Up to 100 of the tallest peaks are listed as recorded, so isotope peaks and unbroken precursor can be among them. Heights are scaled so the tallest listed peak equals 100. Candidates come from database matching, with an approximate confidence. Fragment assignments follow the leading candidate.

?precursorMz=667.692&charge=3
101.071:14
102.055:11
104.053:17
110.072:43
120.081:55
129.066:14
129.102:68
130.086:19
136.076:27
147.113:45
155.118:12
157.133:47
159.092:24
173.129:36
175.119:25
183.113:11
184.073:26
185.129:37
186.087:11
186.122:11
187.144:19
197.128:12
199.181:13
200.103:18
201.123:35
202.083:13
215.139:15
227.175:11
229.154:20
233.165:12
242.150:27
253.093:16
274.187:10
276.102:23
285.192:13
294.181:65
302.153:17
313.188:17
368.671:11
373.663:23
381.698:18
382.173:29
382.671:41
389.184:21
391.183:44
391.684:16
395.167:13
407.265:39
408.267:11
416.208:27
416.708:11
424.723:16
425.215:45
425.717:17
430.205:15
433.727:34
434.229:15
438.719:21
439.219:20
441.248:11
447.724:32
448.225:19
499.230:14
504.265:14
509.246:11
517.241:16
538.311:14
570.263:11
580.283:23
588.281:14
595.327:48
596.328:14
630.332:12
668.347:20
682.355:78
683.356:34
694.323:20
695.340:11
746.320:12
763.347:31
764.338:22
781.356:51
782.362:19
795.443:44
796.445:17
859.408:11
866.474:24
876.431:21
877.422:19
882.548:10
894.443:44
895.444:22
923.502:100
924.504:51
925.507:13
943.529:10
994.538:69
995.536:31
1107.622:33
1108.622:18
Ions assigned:
147.113: y1 +K
294.181: y2 +F
407.265: y3 +L
538.311: y4 +M
595.327: y5 +G
682.355: y6 +S
795.443: y7 +L
866.474: y8 +A
923.502: y9 +G
994.538: y10 +A
1107.622: y11 +L
186.122: b2 +GK
509.246: b5 +HDA
580.283: b6 +A
694.323: b7 +N
781.356: b8 +S
391.183: b8++
894.443: b9 +I
447.724: b9++
504.265: b10++ +L
129.102: y1-H2O
130.086: y1-NH3
763.347: b8-H2O
764.338: b8-NH3
382.173: b8-H2O++
382.671: b8-NH3++
876.431: b9-H2O
877.422: b9-NH3
438.719: b9-H2O++
101.071: AG-CO internal
129.066: AG internal
157.133: LA-CO internal
173.129: SI-CO internal
183.113: SI-H2O internal
184.073: NS-H2O internal
185.129: LA internal
186.087: AN internal
199.181: IL-CO internal
200.103: AGA internal
201.123: SI internal
202.083: NS internal
227.175: IL internal
242.150: LAG internal
253.093: HD internal
276.102: SGM internal
302.153: GML internal
313.188: LAGA internal
389.184: LSGM internal
395.167: HDAA internal
104.053: M immonium
110.072: H immonium
120.081: F immonium
391.684: b8++ iso1
408.267: y3 iso1
439.219: b9-H2O++ iso1
448.225: b9++ iso1
596.328: y5 iso1
683.356: y6 iso1
782.362: b8 iso1
796.445: y7 iso1
895.444: b9 iso1
924.504: y9 iso1
925.507: y9 iso2
995.536: y10 iso1
1108.622: y11 iso1
Top candidate: GKHDAANSILAGALSGMLFK [very high]
Theoretical neutral mass: 2000.0513 Da; Explained intensity: 76%; Backbone bonds with an ion: 16 of 19; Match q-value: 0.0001; Protein match: Mitochondrial import inner membrane translocase subunit tim23 (tim23, U9W395); Location: 180-199; Species: Neurospora crassa; Observed mass: 2000.054 Da; Stretches of unproven order: G1-K2, H3-A5

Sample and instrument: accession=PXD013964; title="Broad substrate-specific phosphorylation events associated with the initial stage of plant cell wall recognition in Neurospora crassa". Organism(s): Neurospora crassa. Experimental condition: strain: FGSC 2489; genotype: wild type; medium: Vogel's salts, pre-grown on 2% sucrose; treatment: glucomannodextrins; dose: 2 mM; time: 2 minute. Digestion enzyme: trypsin. Tandem mass spectra were obtained on Q Exactive.